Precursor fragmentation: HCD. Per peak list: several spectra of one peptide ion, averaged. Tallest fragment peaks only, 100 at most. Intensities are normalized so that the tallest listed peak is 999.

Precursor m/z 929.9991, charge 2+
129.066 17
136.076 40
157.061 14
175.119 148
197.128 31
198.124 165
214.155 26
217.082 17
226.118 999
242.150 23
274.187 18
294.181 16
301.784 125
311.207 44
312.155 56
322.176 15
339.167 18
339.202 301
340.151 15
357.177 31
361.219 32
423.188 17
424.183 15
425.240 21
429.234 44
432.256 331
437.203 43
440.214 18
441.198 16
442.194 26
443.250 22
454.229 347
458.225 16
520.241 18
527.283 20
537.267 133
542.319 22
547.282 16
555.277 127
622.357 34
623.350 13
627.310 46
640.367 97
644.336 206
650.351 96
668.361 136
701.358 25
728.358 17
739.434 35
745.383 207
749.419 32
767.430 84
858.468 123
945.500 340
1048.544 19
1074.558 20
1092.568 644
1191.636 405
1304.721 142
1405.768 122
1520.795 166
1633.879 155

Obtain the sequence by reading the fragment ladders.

At charge 2+, a precursor m/z of 929.9991 gives a neutral mass of 1857.984 Da.

y ladder as read from the C-terminus, with water plus a proton (19.018) as the base:
y1 175.119: +156.101 = R
y2 274.187: +99.068 = V
y3 361.219: +87.032 = S
y4 432.256: +71.037 = A
y5 547.282: +115.026 = D
y6 644.336: +97.054 = P
y7 745.383: +101.047 = T
y8 858.468: +113.085 = L/I
y9 945.500: +87.032 = S
y10 1092.568: +147.068 = F
y11 1191.636: +99.068 = V
y12 1304.721: +113.085 = L/I
y13 1405.768: +101.047 = T
y14 1520.795: +115.027 = D
y15 1633.879: +113.084 = L/I
Spacing between the final y ion and MH+: 225.11 = tentatively P + Q, order unknown

b series, read from the N-terminus, beginning at a proton (1.007):
b2 226.118: +225.111 = tentatively P + Q, order unknown
b3 339.202: +113.084 = L/I
b4 454.229: +115.027 = D
b5 555.277: +101.048 = T
b6 668.361: +113.084 = L/I
b7 767.430: +99.069 = V

These steps get as far as [gap 225.111]LDTLVFSLTPDASVR, leaving the gaps open. Leu and Ile weigh the same, so both are written L.

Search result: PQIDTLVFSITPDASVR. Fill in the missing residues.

Gap 225.111 -> PQ (225.111)
Calculated mass 1857.984 Da; observed 1857.984 Da.

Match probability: 99%
Fragment ions: 175.119 [y1 +R]; 274.187 [y2 +V]; 361.219 [y3 +S]; 432.256 [y4 +A]; 547.282 [y5 +D]; 644.336 [y6 +P]; 745.383 [y7 +T]; 858.468 [y8 +I]; 945.500 [y9 +S]; 1092.568 [y10 +F]; 1191.636 [y11 +V]; 1304.721 [y12 +L]; 1405.768 [y13 +T]; 1520.795 [y14 +D]; 1633.879 [y15 +I]; 226.118 [b2 +PQ]; 339.202 [b3 +I]; 454.229 [b4 +D]; 555.277 [b5 +T]; 668.361 [b6 +L]; 767.430 [b7 +V]; 627.310 [y6-NH3]; 728.358 [y7-NH3]; 1074.558 [y10-H2O]; 322.176 [b3-NH3]; 437.203 [b4-NH3]; 537.267 [b5-H2O]; 650.351 [b6-H2O]; 749.419 [b7-H2O]; 198.124 [a2]; 311.207 [a3]; 527.283 [a5]; 640.367 [a6]; 739.434 [a7]; 214.155 [int QI-CO]; 217.082 [int DT]; 242.150 [int QI]; 357.177 [int QID]; 429.234 [int DTLV]; 443.250 [int IDTL]; 458.225 [int QIDT]